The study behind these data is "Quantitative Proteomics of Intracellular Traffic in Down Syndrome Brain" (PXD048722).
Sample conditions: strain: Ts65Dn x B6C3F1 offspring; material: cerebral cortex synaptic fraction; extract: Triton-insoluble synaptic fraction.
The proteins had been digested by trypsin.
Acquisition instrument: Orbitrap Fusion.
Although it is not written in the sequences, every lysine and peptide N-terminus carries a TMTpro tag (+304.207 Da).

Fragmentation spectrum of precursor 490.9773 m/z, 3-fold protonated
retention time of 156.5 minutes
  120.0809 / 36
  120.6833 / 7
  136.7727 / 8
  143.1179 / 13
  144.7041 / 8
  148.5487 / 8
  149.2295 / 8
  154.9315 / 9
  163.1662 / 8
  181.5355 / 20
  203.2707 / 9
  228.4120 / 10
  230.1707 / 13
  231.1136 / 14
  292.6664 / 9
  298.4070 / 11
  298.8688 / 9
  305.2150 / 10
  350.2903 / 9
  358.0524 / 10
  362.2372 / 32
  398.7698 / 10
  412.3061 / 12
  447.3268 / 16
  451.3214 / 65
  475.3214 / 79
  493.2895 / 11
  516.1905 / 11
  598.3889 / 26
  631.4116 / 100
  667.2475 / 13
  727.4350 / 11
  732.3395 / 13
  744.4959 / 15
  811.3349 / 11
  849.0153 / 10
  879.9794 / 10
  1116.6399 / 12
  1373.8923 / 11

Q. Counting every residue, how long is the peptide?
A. Residues: 8.

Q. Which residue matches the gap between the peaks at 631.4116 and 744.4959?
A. The spacing comes out at 113.0843. That corresponds to leucine or isoleucine (L/I), residue mass 113.0841.

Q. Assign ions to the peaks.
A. 631.4116 is b4, 475.3214 is b2, 451.3214 is y1, 120.0809 is imm F, 362.2372 is b1, 598.3889 is y2, 447.3268 is a2, 744.4959 is b5, 727.4350 is y3, 305.2150 is intact tag

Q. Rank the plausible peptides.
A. GLVGIEFK
ID confidence: secure, 99%
Other possibilities: nothing close

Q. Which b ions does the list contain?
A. b1, b2, b4 and b5.